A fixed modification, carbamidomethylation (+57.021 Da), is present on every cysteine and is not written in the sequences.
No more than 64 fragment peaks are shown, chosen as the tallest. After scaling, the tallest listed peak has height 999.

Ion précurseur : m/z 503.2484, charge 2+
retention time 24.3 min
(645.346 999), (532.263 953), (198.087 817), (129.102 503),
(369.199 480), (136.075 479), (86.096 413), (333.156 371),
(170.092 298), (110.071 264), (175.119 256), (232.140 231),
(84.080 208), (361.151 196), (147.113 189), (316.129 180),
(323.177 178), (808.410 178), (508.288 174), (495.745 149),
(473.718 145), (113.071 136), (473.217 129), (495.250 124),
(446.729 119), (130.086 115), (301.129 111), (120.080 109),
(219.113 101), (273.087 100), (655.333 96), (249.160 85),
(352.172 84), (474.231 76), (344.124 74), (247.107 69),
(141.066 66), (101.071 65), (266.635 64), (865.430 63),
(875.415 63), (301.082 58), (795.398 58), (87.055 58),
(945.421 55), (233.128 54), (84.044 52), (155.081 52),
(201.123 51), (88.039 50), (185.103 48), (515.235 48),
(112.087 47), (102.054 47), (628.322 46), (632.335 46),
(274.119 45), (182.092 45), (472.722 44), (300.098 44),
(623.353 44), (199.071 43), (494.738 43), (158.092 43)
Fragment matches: 175.119 (y1 +R), 232.140 (y2 +G), 369.199 (y3 +H), 532.263 (y4 +Y), 266.635 (y4 2+), 645.346 (y5 +L), 323.177 (y5 2+), 808.410 (y6 +Y), 865.430 (y7 +G), 141.066 (b1 +[Delta:H(2)C(2)]-N), 198.087 (b2 +G), 361.151 (b3 +Y), 474.231 (b4 +L), 158.092 (y1-NH3), 352.172 (y3-NH3), 515.235 (y4-NH3), 628.322 (y5-NH3), 344.124 (b3-NH3), 113.071 (a1), 170.092 (a2), 333.156 (a3), 494.738 (precursor-NH3 2+), 301.129 (internal YH), 86.096 (imm. L/I), 87.055 (imm. N), 110.071 (imm. H), 112.087 (imm. R-NH3), 136.075 (imm. Y)
Assignment: [Delta:H(2)C(2)]-NGYLYHGR
P(correct): 0.90
Calculated monoisotopic mass: 1004.4828 Da; Precursor error: -0.6 ppm; Observed mass: 1004.482 Da; Residues the ladder does not order: none

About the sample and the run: Taxon: Prevotella intermedia ATCC 25611 = DSM 20706. Protease: trypsin. The instrument was Orbitrap Fusion Lumos.